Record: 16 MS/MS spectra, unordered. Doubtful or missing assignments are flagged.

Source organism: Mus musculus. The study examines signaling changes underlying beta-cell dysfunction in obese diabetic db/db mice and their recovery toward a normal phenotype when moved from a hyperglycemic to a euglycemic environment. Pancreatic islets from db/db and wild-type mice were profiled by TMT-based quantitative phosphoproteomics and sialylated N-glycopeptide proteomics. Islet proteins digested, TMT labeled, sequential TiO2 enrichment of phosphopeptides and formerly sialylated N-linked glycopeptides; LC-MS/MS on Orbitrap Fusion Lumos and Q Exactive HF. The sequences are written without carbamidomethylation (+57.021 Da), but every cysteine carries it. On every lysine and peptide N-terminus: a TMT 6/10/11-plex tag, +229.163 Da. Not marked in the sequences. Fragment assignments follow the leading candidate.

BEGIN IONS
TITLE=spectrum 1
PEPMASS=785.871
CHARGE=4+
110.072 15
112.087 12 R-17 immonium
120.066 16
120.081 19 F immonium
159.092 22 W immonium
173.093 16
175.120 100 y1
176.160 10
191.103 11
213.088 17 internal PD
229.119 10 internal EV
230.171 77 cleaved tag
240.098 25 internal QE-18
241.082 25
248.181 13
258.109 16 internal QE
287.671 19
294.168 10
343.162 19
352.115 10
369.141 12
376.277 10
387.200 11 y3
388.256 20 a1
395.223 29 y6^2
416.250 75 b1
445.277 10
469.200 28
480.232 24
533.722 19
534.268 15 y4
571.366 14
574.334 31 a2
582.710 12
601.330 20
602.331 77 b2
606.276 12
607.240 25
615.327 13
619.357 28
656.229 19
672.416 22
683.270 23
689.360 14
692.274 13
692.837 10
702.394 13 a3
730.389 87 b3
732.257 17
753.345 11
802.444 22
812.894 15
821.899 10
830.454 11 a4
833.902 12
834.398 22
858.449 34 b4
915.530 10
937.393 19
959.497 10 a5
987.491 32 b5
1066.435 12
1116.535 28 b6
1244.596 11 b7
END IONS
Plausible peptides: {"WWQQEEQLGPEES[Phospho]REEVRFPDR as its M+1 isotope": "99%"}

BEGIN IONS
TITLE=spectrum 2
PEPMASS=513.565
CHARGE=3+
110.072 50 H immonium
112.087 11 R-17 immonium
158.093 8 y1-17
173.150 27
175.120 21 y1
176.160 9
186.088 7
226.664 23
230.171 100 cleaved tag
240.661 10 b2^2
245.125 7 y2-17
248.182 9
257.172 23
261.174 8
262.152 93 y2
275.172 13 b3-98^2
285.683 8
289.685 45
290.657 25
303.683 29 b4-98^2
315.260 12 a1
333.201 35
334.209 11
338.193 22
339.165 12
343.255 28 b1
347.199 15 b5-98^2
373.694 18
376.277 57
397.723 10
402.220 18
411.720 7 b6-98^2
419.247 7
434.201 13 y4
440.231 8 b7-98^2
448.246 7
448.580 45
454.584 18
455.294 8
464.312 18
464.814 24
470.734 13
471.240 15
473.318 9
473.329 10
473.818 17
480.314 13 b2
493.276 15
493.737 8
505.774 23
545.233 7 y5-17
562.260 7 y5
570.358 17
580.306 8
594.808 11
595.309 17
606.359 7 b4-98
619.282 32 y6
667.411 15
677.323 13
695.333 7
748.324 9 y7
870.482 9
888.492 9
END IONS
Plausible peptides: {"LHS[Phospho]GSEGQGDSR": "95%"}

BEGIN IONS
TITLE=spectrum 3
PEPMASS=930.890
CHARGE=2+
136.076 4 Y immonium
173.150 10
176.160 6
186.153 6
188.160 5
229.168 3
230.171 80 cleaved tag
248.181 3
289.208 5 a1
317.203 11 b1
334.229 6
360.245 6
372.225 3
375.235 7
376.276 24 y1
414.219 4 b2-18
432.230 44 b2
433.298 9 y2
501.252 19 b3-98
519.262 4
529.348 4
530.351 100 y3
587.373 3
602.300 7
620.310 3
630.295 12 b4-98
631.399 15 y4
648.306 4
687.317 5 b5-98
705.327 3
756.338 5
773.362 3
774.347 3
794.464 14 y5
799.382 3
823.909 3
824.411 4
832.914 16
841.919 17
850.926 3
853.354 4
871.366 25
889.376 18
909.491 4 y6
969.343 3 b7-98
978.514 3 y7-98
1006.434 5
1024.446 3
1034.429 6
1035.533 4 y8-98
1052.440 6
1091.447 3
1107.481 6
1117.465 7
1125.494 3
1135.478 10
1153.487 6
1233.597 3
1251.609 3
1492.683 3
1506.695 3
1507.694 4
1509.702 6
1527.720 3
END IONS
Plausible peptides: {"SDS[Phospho]EGS[Phospho]DYTPGK": "80%", "SDSEGS[Phospho]DYT[Phospho]PGK": "5%", "SDSEGS[Phospho]DY[Phospho]TPGK": "5%"}

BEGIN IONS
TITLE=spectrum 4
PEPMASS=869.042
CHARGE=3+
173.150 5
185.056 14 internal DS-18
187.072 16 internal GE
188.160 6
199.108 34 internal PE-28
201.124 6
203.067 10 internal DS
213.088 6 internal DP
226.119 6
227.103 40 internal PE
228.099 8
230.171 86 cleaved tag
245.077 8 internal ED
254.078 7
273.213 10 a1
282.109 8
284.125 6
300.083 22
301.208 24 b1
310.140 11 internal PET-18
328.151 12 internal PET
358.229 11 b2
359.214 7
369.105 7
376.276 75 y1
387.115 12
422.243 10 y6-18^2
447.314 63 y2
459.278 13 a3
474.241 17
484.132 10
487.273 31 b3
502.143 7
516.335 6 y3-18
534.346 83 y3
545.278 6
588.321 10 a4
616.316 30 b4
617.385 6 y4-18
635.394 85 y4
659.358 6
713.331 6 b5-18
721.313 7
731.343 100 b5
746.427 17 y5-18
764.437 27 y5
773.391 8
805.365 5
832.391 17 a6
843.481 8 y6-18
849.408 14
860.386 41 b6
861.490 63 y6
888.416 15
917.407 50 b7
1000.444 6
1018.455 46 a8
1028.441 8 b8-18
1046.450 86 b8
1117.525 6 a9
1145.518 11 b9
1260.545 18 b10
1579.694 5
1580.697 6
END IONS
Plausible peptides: {"AGEEDEGEVDSDS[Phospho]DPETSAK": "70%", "AGEEDEGEVDS[Phospho]DSDPETSAK": "30%"}

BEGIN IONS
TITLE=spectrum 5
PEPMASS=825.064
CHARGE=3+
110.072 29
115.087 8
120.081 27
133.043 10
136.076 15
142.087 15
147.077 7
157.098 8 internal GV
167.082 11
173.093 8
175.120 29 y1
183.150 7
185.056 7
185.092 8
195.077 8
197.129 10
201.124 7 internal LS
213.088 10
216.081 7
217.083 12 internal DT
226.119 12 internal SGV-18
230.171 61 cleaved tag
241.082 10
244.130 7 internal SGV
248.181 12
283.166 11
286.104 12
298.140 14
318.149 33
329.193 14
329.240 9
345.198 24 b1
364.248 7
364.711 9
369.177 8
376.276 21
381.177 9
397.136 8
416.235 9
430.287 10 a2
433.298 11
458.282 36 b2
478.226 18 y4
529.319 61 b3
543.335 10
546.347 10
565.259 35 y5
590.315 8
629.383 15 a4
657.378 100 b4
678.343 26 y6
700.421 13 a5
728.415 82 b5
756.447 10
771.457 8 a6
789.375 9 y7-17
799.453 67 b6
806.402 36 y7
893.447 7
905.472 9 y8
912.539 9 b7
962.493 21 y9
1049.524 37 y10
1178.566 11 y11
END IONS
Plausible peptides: {"DLAQAALS[Phospho]DTESGVQLSSSER": "70%", "DLAQAALSDT[Phospho]ESGVQLSSSER": "25%"}

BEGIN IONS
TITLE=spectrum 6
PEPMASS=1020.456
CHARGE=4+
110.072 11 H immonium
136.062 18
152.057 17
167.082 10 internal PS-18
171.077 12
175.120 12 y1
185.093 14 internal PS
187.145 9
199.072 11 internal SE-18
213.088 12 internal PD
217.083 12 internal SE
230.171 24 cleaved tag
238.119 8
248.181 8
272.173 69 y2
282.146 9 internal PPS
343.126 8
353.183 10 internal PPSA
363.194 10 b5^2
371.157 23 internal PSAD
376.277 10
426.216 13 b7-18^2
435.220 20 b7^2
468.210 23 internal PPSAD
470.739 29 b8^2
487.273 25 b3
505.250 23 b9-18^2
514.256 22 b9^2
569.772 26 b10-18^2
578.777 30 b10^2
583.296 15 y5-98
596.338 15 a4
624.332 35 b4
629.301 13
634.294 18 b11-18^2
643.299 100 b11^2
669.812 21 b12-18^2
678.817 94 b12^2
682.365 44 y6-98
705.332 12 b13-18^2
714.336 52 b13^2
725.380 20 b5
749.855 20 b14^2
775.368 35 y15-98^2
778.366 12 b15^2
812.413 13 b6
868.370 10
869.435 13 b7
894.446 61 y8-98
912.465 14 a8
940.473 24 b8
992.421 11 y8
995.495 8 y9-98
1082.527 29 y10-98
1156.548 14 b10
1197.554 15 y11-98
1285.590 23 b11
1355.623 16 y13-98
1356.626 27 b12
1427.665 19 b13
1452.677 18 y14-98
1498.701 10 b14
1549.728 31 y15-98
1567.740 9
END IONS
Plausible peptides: {"EGAHTSGASEEAAAGSSESGSTLQPPSADSTPDVNQS[Phospho]PR": "99%"}

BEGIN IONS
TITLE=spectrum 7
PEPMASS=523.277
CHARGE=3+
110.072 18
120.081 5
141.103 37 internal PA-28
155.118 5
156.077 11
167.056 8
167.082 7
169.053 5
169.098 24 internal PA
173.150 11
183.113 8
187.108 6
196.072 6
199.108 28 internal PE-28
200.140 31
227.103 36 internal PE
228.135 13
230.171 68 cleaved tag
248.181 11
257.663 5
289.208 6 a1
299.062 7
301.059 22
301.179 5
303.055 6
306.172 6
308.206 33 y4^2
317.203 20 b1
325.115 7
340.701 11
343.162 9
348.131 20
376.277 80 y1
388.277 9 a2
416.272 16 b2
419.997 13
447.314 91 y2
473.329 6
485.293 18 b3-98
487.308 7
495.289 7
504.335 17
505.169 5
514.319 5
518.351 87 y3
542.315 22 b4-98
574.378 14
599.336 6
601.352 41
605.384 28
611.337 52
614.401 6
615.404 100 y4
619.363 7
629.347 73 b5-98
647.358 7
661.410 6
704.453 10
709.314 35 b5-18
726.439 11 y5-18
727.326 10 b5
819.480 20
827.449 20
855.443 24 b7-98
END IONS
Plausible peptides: {"SVS[Phospho]GSPEPAAK": "85%", "SVSGS[Phospho]PEPAAK": "15%"}

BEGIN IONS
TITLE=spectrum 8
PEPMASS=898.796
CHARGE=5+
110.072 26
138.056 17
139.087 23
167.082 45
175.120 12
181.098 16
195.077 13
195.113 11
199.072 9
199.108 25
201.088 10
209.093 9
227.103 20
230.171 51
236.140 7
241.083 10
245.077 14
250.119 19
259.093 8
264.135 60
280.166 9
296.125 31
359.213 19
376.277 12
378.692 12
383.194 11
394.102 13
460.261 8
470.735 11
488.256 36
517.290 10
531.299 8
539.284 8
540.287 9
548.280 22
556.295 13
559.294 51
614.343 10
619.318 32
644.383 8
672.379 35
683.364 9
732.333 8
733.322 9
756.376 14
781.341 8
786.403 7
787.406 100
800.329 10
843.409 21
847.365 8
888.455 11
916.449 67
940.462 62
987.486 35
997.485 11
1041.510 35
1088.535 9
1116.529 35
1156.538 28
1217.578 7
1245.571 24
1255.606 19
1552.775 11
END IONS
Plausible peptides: no reliable match

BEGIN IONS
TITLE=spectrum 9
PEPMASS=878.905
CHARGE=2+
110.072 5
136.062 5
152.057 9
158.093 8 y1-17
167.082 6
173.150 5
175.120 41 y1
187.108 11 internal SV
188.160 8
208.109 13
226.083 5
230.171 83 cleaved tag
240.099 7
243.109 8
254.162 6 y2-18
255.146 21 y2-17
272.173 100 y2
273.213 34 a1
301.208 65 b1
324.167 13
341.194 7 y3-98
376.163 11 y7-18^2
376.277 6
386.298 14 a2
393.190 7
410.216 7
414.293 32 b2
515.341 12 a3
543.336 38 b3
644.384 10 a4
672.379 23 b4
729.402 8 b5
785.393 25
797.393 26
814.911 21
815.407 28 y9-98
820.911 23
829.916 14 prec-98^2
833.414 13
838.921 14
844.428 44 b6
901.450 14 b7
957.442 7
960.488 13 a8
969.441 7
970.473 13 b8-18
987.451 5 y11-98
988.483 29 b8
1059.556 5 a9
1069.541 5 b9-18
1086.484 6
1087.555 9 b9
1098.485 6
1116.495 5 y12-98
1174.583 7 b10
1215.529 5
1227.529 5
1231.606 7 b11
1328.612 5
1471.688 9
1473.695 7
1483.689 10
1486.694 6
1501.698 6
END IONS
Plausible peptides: {"ALEEGDGSVSGSS[Phospho]PR": "95%"}

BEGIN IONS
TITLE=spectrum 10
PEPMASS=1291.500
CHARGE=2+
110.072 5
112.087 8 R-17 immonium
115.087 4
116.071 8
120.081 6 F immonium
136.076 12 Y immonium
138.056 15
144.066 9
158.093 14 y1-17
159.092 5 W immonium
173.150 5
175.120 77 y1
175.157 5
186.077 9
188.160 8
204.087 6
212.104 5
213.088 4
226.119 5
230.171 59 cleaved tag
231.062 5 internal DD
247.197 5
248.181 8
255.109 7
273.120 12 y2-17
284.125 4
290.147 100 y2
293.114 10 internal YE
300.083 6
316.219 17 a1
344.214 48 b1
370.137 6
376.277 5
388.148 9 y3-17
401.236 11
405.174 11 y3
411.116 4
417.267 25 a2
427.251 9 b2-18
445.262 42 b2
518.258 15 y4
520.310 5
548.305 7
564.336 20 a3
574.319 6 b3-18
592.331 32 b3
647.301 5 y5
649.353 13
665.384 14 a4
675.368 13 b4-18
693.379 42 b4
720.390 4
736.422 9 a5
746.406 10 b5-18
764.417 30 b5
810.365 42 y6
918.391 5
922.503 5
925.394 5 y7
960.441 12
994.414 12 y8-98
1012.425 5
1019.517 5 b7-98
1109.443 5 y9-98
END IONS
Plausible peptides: {"NTFTAWS[Phospho]EEDS[Phospho]DYEIDDR": "99%"}

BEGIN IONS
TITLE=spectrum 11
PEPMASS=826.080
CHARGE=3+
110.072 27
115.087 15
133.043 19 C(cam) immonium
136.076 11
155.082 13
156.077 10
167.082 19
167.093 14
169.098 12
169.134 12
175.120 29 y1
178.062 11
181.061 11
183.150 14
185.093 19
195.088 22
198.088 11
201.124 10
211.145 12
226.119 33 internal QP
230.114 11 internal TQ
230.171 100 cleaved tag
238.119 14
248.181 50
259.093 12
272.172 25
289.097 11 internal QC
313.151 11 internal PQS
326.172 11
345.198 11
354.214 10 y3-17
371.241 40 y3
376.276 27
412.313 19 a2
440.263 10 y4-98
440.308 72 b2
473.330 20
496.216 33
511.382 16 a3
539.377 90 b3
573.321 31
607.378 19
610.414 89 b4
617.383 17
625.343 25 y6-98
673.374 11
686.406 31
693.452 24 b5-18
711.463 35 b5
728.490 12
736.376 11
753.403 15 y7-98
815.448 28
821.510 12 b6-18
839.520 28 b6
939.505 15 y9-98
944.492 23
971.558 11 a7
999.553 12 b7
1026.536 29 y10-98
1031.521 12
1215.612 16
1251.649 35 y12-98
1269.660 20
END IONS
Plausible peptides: {"PLVATQCQPQSSVQGQS[Phospho]PVR": "99%"}

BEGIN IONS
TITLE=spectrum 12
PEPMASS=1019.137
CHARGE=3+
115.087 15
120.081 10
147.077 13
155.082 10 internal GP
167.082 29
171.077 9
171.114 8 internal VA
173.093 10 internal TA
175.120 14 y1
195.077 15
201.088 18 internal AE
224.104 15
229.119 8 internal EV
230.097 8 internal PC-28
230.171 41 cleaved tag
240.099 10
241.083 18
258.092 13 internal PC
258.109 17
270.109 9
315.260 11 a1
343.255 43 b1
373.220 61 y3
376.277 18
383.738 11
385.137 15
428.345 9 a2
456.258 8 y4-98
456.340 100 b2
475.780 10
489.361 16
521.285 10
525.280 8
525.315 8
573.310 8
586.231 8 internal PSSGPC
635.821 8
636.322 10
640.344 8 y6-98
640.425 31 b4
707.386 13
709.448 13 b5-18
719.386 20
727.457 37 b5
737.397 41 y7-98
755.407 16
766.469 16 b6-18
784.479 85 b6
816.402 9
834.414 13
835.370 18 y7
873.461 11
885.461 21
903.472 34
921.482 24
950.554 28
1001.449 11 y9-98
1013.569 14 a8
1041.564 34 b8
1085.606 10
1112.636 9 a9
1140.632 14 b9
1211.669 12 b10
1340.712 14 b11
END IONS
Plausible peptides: {"LLPSSGPCVAEVSTAEEPS[Phospho]PPST[Phospho]PTR": "60%", "LLPSSGPCVAEVS[Phospho]TAEEPSPPST[Phospho]PTR": "20%", "LLPSSGPCVAEVST[Phospho]AEEPSPPST[Phospho]PTR": "10%"}

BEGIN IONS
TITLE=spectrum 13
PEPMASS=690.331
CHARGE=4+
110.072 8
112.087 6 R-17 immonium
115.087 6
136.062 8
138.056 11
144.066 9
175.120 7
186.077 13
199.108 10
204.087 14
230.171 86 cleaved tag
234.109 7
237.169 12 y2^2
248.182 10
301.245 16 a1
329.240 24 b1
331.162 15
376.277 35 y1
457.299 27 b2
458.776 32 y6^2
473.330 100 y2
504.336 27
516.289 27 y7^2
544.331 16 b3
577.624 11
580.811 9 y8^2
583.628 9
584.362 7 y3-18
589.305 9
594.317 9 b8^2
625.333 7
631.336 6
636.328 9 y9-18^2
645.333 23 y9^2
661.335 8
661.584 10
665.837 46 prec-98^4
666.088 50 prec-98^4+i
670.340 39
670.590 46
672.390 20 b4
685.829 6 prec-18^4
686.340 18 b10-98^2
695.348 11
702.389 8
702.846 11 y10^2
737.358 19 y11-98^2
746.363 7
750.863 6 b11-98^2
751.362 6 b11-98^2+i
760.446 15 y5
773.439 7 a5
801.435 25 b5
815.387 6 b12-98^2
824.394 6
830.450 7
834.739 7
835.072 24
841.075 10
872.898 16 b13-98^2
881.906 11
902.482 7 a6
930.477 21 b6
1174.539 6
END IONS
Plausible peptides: {"VQSQEETRS[Phospho]DEEDRASEPK": "75%", "VQSQEET[Phospho]RSDEEDRASEPK": "25%"}

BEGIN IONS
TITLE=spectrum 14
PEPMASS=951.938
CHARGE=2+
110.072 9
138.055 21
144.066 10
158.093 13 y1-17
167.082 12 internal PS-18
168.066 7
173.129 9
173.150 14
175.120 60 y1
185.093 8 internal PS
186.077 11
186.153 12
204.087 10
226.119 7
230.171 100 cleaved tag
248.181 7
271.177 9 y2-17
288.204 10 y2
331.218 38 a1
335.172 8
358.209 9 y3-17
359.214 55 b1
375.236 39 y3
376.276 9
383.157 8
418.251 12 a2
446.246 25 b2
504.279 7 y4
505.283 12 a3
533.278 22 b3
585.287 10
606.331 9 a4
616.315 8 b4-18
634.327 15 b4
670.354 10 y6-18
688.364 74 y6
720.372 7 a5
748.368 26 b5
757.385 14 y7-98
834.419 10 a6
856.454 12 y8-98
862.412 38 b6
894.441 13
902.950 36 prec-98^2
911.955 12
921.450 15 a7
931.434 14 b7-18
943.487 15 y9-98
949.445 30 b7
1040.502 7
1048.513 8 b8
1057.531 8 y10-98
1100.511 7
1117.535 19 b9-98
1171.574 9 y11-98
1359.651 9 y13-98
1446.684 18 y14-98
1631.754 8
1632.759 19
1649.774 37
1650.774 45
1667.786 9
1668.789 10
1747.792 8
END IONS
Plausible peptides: {"ESSTNNSVS[Phospho]PSESLR": "98%"}

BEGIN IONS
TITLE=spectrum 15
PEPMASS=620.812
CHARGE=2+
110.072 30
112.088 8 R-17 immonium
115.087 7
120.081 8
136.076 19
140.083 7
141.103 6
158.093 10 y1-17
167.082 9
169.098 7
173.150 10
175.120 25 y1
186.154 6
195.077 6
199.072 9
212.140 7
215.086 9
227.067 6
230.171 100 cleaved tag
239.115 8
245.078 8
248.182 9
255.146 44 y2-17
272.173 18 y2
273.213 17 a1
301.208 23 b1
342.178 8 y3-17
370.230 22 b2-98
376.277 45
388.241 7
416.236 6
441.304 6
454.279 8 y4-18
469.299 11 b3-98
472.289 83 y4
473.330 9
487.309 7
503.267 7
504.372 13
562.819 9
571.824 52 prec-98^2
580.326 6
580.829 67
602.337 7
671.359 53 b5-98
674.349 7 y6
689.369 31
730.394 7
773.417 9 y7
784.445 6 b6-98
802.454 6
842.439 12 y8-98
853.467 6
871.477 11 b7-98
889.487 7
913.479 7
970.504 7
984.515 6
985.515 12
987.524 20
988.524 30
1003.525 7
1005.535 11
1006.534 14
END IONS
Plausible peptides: {"AS[Phospho]VSDLSPR": "80%", "ASVS[Phospho]DLSPR": "10%"}

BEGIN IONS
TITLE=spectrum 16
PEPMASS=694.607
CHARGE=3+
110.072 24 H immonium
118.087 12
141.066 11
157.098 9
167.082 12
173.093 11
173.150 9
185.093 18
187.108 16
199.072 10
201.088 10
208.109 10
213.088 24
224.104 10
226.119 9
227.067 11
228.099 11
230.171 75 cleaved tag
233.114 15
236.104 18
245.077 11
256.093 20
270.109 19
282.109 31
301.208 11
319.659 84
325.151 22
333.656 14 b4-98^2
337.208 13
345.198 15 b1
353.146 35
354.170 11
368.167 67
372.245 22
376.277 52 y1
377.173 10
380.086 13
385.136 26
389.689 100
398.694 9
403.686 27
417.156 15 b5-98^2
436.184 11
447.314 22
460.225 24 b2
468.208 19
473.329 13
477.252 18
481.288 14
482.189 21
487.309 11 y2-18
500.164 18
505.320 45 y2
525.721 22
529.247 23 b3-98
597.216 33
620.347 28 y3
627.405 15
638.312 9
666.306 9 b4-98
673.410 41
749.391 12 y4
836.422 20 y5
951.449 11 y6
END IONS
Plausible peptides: {"DDS[Phospho]HS[Phospho]AEDSEDEK": "99%"}